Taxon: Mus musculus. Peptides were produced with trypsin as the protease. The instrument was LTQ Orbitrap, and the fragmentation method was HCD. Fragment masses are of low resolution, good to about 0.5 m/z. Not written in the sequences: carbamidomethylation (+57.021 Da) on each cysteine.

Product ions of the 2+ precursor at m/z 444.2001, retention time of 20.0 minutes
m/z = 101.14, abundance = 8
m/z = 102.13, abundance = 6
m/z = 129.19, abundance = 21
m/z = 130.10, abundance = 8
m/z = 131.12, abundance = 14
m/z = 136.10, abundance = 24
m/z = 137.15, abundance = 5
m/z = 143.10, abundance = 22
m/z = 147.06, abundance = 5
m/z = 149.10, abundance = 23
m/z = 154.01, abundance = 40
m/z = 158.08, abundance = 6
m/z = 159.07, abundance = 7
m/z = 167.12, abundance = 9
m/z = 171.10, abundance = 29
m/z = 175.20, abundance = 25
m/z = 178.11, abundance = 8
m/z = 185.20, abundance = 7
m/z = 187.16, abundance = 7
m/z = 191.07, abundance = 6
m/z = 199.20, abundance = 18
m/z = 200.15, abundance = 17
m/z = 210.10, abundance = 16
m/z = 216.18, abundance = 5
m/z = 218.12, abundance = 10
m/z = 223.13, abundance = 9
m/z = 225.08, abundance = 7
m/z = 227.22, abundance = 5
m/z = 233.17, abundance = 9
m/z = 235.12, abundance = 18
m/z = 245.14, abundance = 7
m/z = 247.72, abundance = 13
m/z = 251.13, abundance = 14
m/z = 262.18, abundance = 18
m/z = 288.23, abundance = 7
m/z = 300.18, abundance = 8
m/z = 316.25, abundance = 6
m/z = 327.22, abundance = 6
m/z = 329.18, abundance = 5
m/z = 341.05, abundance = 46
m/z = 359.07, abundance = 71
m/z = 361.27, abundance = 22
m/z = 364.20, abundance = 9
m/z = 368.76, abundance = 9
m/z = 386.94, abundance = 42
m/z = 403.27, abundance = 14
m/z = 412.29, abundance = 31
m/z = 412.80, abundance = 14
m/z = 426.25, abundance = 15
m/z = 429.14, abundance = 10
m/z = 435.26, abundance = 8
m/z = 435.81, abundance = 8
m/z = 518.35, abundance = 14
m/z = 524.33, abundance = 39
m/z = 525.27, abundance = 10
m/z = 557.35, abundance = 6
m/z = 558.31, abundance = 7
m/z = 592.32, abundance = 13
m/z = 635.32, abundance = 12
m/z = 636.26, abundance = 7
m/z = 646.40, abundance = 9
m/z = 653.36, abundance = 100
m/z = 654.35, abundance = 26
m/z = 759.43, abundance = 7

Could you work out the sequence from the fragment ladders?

The precursor at m/z 444.2001 with charge 2+ has a neutral mass of 886.386 Da.

Beginning at water plus a proton (19.018), read the y ions from the C-terminus:
y1 175.20: +156.18 = R
y2 262.18: +86.98 = S
y3 361.27: +99.09 = V
y4 524.33: +163.06 = Y
y5 653.36: +129.03 = E
End of the y ladder to MH+: 234.03 = a gap consistent with A + Y, or F + S, or H + P, or M(+15.99) + S

Stepping through the b ions from the N-terminus, beginning from a proton (1.007):
b2 235.12: +234.11 = a gap consistent with A + Y, or F + S, or H + P, or M(+15.99) + S
b3 364.20: +129.08 = E

What the steps support is <234.11>EYVSR; they leave the rest open.

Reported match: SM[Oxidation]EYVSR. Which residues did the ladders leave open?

234.11 = SM[Oxidation] (calculated 234.067)
The whole peptide comes to 886.385 Da, against 886.386 measured.

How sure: very strong
Assigned peaks:
y1	175.20
y2	262.18
y3	361.27
y4	524.33
y5	653.36
y5++	327.22
b2	235.12
b3	364.20
y1-NH3	158.08
y2-NH3	245.14
y5-H2O	635.32
prec-H2O++	435.26
immonium Y	136.10
y4 M+1	525.27
y5 M+1	654.35